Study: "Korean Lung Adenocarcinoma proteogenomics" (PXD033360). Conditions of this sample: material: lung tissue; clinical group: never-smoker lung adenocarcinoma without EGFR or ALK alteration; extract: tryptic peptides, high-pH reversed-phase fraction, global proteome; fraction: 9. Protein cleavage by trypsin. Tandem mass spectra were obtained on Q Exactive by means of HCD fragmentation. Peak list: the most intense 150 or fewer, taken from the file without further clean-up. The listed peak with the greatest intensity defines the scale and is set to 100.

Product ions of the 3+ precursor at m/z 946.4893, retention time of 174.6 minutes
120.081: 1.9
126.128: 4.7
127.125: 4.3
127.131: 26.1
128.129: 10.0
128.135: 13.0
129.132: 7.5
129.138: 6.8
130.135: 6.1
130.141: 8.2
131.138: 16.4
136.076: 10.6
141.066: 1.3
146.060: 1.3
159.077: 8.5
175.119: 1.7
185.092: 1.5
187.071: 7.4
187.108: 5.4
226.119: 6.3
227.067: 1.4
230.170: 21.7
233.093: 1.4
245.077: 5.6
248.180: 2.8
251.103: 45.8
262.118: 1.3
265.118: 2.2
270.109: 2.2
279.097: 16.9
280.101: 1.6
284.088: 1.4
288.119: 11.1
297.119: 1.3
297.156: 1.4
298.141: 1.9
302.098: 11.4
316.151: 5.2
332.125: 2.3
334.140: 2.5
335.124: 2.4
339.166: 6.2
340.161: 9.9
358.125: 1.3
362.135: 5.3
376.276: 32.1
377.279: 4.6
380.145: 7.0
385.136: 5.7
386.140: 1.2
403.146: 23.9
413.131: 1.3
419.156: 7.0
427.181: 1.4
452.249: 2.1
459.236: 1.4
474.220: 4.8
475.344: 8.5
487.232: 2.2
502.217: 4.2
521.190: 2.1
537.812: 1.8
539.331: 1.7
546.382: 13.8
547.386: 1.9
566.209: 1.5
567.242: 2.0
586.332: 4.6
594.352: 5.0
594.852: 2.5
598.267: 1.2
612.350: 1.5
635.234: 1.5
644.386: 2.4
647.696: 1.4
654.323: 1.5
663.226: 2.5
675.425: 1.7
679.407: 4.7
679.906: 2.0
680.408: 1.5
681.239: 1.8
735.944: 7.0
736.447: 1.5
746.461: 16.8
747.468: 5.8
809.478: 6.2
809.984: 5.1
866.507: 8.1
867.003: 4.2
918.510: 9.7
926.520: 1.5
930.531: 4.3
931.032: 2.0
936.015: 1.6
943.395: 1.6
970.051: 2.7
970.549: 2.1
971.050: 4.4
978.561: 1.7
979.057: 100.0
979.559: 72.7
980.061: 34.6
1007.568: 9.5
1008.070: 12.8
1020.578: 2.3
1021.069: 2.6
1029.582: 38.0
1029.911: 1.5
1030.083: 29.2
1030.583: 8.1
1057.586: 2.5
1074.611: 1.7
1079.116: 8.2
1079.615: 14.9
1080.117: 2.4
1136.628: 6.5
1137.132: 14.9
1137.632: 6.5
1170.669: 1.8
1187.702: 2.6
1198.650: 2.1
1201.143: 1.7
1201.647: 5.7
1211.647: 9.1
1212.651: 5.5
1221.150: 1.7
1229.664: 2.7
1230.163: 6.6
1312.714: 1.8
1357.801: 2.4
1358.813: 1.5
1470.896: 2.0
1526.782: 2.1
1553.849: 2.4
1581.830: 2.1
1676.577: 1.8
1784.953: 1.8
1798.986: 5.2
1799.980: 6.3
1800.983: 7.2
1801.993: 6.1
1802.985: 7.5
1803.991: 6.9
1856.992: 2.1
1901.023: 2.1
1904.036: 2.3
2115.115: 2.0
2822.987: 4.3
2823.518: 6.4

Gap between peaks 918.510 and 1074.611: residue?
Difference 156.101, in line with arginine (R) (residue mass 156.101).

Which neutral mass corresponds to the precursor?
2836.446 Da, calculated as (m/z − 1.00728) × 3.

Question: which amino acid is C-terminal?
K, that is, lysine.

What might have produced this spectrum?
DYTGEDVTPQNFLAVLRGDAEAVK[+229.1629] [0.99]

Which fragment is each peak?
F immonium = 120.081; reporter ion = 126.128; reporter ion = 127.125; reporter ion = 127.131; reporter ion = 128.129; reporter ion = 128.135; reporter ion = 129.132; reporter ion = 129.138; reporter ion = 130.135; reporter ion = 130.141; reporter ion = 131.138; Y immonium = 136.076; internal-TG-H2O = 141.066; internal-TG = 159.077; internal-GE = 187.071; internal-PQ = 226.119; internal-ED-H2O = 227.067; intact tag = 230.170; internal-ED = 245.077; a(2)+ = 251.103; internal-NF = 262.118; internal-YT = 265.118; internal-TGE-H2O = 270.109; b(2)+ = 279.097; b(2)+ isotope = 280.101; internal-GED-H2O = 284.088; internal-TGE = 288.119; internal-DVT-H2O = 298.141; internal-GED = 302.098; internal-DVT = 316.151; internal-PQN = 340.161; b(3)-H2O+ = 362.135; y(1)+ = 376.276; y(1)+ isotope = 377.279; b(3)+ = 380.145; internal-TGED = 403.146; b(4)-H2O+ = 419.156; y(2)+ = 475.344; internal-PQNF = 487.232; y(8)++ = 537.812; y(3)+ = 546.382; y(3)+ isotope = 547.386; b(5)+ = 566.209; y(9)++ = 594.352; y(9)++ isotope = 594.852; b(6)-H2O+ = 663.226; y(4)+ = 675.425; y(11)++ = 679.407; y(11)++ isotope = 679.906; y(11)++ 2nd isotope = 680.408; b(6)+ = 681.239; y(12)++ = 735.944; y(12)++ isotope = 736.447; y(5)+ = 746.461; y(5)+ isotope = 747.468; y(13)++ = 809.478; y(13)++ isotope = 809.984; y(14)++ = 866.507; y(14)++ isotope = 867.003; y(7)+ = 918.510; y(15)++ = 930.531; y(15)++ isotope = 931.032; y(16)-H2O++ = 970.051; y(16)-H2O++ isotope = 970.549; y(16)-H2O++ 2nd isotope = 971.050; y(16)++ = 979.057; y(16)++ isotope = 979.559; y(16)++ 2nd isotope = 980.061; y(17)-H2O++ = 1020.578; y(17)++ = 1029.582; y(17)++ isotope = 1030.083; y(17)++ 2nd isotope = 1030.583; y(8)-NH3+ = 1057.586; y(8)+ = 1074.611; y(18)++ = 1079.116; y(18)++ isotope = 1079.615; y(18)++ 2nd isotope = 1080.117; y(19)++ = 1136.628; y(19)++ isotope = 1137.132; y(19)++ 2nd isotope = 1137.632; y(9)-NH3+ = 1170.669; y(9)+ = 1187.702; y(20)++ = 1201.143; y(21)-NH3++ = 1221.150; y(21)++ = 1229.664; y(21)++ isotope = 1230.163; y(11)+ = 1357.801; y(11)+ isotope = 1358.813; y(12)+ = 1470.896

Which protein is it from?
Legumain (LGMN, Q99538), residues 102 to 125.